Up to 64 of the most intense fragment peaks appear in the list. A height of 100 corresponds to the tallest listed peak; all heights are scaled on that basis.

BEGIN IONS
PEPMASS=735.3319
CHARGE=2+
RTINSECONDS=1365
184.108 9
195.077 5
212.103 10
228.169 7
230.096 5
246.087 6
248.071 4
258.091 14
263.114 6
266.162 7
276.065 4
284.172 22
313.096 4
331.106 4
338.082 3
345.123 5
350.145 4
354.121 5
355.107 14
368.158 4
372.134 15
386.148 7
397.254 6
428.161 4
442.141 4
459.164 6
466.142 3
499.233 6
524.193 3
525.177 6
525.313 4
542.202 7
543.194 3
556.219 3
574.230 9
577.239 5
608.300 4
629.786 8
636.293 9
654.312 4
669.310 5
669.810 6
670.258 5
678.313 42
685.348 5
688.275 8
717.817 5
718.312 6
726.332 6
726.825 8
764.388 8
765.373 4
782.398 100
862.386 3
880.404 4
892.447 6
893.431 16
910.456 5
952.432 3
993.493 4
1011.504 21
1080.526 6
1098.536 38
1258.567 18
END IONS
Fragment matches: 284.172: y2; 397.254: y3; 525.313: y4; 685.348: y5; 782.398: y6; 910.456: y7; 1011.504: y8; 1098.536: y9; 1258.567: y10; 629.786: y10 2+; 678.313: y11 2+; 212.103: b2; 372.134: b3; 459.164: b4; 688.275: b6; 266.162: y2-H2O; 765.373: y6-NH3; 893.431: y7-NH3; 993.493: y8-H2O; 1080.526: y9-H2O; 669.310: y11-H2O 2+; 195.077: b2-NH3; 354.121: b3-H2O; 355.107: b3-NH3; 442.141: b4-NH3; 542.202: b5-H2O; 670.258: b6-H2O; 184.108: a2; 726.332: prec-H2O 2+; 726.825: prec-NH3 2+; 230.096: int. PC(+57.02)-CO; 248.071: int. C(+57.02)S; 258.091: int. PC(+57.02); 345.123: int. PC(+57.02)S; 386.148: int. QPC(+57.02); 499.233: int. PC(+57.02)QL; 574.230: int. PC(+57.02)STQ; 636.293: int. PC(+57.02)QLH; 669.810: y11-H2O 2+ isotope
Best hit: NPC(+57.02)STQPC(+57.02)QLHK (99%)
PTMs: carbamidomethylation on C3 and carbamidomethylation on C8; Formula: C59H96N20O20S2; Theoretical neutral mass: 1468.6551 Da; Cleavages seen: 10 of 11; Source protein: NPC intracellular cholesterol transporter 2 (NPC2, F7CIW5); Protein positions: 40-51; Organism: Equus caballus; Order not shown by the fragments: H11-K12

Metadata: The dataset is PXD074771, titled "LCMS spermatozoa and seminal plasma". Sample species: Equus caballus. Recorded for this sample: material: spermatozoa (semen pellet). Proteolysis was carried out with trypsin. Acquired on Q Exactive HF with HCD.